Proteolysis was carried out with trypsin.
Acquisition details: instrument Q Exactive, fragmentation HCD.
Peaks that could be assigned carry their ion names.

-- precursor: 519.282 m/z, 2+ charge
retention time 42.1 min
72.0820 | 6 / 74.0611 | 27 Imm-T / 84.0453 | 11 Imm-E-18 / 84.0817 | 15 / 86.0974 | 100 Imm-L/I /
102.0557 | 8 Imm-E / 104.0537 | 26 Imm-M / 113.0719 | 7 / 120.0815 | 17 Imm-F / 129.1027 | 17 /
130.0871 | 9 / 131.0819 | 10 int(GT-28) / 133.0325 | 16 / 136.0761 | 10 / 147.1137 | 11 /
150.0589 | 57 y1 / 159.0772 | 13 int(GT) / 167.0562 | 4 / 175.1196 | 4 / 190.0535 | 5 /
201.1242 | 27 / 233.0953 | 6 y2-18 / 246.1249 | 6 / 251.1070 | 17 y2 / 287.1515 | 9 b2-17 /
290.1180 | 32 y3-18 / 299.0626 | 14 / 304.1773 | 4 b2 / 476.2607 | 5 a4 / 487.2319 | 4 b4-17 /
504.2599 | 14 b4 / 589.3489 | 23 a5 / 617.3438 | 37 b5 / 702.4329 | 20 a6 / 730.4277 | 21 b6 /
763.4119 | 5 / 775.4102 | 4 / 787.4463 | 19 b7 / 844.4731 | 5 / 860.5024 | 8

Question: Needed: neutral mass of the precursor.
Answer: It is 1036.549 Da, since (m/z − 1.00728) × 2 gives that value.

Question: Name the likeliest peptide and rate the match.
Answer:
- FREAIIGTM | 0.99

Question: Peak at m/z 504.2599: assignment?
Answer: That's b4 at m/z 504.2599, in other words the first 4 residues (FREA), charge 1+.

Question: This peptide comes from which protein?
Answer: PH domain-containing protein DDB_G0275795 (DDB_G0275795, Q1ZXL0), residues 730 to 738.